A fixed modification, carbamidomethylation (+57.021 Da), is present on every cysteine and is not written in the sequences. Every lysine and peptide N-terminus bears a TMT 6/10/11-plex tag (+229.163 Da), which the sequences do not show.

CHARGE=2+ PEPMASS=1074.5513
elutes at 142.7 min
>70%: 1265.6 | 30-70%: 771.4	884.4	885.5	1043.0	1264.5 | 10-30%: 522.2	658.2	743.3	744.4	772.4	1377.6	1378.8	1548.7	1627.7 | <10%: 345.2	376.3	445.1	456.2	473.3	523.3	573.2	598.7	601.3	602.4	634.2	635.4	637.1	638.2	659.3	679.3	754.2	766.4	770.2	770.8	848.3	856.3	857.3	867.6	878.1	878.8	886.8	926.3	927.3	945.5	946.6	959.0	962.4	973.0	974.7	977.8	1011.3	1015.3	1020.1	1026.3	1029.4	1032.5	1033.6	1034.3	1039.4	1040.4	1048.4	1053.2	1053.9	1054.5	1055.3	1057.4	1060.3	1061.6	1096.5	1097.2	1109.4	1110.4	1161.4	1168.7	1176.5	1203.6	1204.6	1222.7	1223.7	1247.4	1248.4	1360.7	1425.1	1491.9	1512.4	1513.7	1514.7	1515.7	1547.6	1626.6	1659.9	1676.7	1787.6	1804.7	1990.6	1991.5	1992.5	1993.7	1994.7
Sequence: DQQGIIPQLCEDLFSR
Reliability: 99%
Other candidates: none found
Molecular formula: C90[13C]4H151N24[15N]O30S; Share of listed intensity explained: 42%; Bonds covered: 11 of 15; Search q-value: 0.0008; From protein: Kinesin-like protein KIF1A (Kif1a, P33173); Organism: Mus musculus; Neutral mass: 2147.088 Da
Interpreted peaks: {"y4": 522.2, "y5": 637.1, "y6": 766.4, "y7": 926.3, "y8": 1039.4, "y10": 1264.5, "y11": 1377.6, "y13": 1547.6, "b1": 345.2, "b2": 473.3, "b3": 601.3, "b4": 658.2, "b5": 771.4, "b6": 884.4, "b8": 1109.4, "b9": 1222.7, "y10-NH3": 1247.4, "b2-NH3": 456.2, "b5-NH3": 754.2, "b9-H2O": 1204.6, "a2": 445.1, "a3": 573.2, "a5": 743.3, "b4+i": 659.3, "b5+i": 772.4, "b6+i": 885.5, "y8+i": 1040.4, "b8+i": 1110.4}

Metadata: Sample source (organism): Mus musculus. Sample details: strain: C57BL/6J background; material: hippocampus; time: postnatal day 20; extract: total proteome (phospho-enrichment flow-through), high-pH reversed-phase fraction; tmt mix: 5 control and 5 Ndr1/2 double knockout hippocampi; fraction: high-pH fraction 4. The digest was prepared with trypsin. Instrument: Orbitrap Eclipse (fragmentation by CID). Expect fragment mass errors of up to 0.5 m/z.